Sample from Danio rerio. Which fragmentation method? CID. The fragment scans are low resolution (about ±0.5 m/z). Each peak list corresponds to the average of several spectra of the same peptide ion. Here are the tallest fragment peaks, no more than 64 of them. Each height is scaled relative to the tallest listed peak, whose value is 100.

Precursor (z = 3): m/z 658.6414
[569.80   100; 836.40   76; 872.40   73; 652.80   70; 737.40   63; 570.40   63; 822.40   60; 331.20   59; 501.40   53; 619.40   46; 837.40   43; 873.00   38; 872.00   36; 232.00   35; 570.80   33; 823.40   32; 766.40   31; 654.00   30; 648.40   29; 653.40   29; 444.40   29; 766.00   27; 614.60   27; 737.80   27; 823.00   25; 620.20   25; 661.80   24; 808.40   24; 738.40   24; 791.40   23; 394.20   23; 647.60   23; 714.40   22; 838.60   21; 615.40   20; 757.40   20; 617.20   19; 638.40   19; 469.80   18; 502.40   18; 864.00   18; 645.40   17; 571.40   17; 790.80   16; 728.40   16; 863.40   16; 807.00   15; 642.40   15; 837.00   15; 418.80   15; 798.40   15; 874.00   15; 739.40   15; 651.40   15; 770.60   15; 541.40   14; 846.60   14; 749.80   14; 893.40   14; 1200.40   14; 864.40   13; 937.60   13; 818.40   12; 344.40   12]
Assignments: y3 +VGR 331.20 | y4 +I 444.40 | y5 +G 501.40 | y6 +L 614.60 | y8 +YC(cam) 937.60 | y10^2+ +SG 541.40 | y11^2+ +G 569.80 | y12^2+ +V 619.40 | b3 +TEY 394.20 | b7 836.40 | b8 +G 893.40 | b14^2+ 766.00 | b15^2+ +I 822.40 | b16^2+ +V 872.00 | b7-H2O 818.40 | b13-H2O^2+ 728.40 | a7 808.40 | b6 or b13^2+ 737.40 | p-H2O^3+ 652.80 | y5 isotope 502.40
Hits: {"TEYPMDVGSGYC(cam)LGIVGR": "almost certain, 99%"}
Mods: carbamidomethylation on C12
Elemental formula: C85H132N22O28S2
Theoretical neutral mass: 1972.9023 Da
Intensity explained: 43%
Backbone bonds with an ion: 10 of 17
From protein: Aerolysin-like protein (aep1, Q5CZR5)
Residues: 112-129
Stretches of unproven order: T1-Y3, P4-D6, S9-G10, Y11-C12, G17-R18